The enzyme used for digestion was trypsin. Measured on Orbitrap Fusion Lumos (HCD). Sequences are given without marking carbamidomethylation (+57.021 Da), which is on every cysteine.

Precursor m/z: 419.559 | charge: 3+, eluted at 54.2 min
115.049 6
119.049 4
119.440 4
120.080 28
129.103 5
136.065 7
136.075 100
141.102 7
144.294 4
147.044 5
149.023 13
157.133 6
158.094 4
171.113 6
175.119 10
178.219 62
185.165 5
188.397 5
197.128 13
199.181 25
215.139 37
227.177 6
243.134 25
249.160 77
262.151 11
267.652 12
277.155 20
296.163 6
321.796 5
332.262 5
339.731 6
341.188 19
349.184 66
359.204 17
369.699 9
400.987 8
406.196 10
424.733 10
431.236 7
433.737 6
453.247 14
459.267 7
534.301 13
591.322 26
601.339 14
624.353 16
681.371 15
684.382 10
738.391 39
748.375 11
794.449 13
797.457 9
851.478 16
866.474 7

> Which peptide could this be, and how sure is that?
YIEIFK[GG]SSR - 99%

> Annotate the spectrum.
imm(F): 120.08
imm(Y): 136.08
y1-NH3: 158.09
y1: 175.12
int(IE-CO): 215.14
int(IE): 243.13
a2: 249.16
y2: 262.15
b2: 277.16
y4++: 296.16
y3: 349.18
y5++: 369.70
b3: 406.20
y4: 591.32
y5: 738.39
y6: 851.48

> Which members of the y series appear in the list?
y1, y2, y3, y4, y5 and y6.

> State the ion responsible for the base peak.
For m/z 136.075, the assignment is imm(Y): the immonium ion of tyrosine.

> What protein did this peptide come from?
Heterogeneous nuclear ribonucleoprotein H (HNRNPH1, P31943), residues 180 to 188 (shared; other genes: 1).

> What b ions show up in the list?
b2 and b3.